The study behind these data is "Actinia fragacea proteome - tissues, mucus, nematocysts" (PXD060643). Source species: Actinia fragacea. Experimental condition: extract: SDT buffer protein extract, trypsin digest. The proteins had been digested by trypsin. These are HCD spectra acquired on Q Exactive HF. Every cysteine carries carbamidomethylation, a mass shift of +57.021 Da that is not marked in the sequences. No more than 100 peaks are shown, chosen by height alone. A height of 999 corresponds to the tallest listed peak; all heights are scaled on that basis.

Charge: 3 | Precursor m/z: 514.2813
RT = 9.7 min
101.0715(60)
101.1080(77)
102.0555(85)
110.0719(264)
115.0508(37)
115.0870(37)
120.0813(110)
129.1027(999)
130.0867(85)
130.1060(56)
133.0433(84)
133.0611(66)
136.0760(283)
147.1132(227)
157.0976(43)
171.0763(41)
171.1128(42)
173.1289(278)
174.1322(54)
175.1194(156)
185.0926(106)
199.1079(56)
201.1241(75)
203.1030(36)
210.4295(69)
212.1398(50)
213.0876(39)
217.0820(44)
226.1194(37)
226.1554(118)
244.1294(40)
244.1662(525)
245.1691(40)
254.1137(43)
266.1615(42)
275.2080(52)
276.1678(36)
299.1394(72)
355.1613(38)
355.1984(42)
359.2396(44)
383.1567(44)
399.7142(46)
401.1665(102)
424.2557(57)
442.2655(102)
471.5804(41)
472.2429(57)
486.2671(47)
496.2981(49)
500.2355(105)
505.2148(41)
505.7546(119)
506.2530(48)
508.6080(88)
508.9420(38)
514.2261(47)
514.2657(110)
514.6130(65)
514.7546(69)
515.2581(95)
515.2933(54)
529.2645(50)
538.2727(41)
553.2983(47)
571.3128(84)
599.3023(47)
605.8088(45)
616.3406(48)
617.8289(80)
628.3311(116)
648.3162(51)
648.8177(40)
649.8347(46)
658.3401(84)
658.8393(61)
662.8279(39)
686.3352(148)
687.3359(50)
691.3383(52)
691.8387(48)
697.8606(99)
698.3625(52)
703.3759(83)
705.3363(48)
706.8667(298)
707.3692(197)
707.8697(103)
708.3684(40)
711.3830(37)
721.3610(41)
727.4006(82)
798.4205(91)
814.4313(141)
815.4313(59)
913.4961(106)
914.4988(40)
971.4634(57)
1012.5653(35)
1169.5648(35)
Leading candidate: KPSSEVVKDEPTPK
Certainty: 0.99
Mods: none
Error: +4.9 ppm
Explained intensity: 55%
Cleavages seen: 11 of 13
Protein: Pre-mRNA-splicing regulator WTAP-like (LOC116295831, A0A6P8HW96)
Peaks accounted for:
147.1132 y1
244.1662 y2
442.2655 y4
571.3128 y5
686.3352 y6
814.4313 y7
913.4961 y8
1012.5653 y9
658.3401 y12²⁺
706.8667 y13²⁺
471.5804 y13³⁺
226.1554 b2
157.0976 b3²⁺
529.2645 b5
628.3311 b6
727.4006 b7
697.8606 b13²⁺
129.1027 y1-H2O
130.0867 y1-NH3
424.2557 y4-H2O
553.2983 y5-H2O
649.8347 y12-NH3²⁺
355.1984 b7-H2O²⁺
101.1080 a1
508.6080 prec-NH3³⁺
401.1665 int PSSE
472.2429 int VKDE
500.2355 int PSSEV
599.3023 int PSSEVV
102.0555 E immonium
130.1060 y1-H2O+i
245.1691 y2+i
508.9420 prec-NH3³⁺+i
658.8393 y12²⁺+i
687.3359 y6+i
698.3625 b13²⁺+i
707.3692 y13²⁺+i
707.8697 y13²⁺+2i
708.3684 y13²⁺+3i
815.4313 y7+i
914.4988 y8+i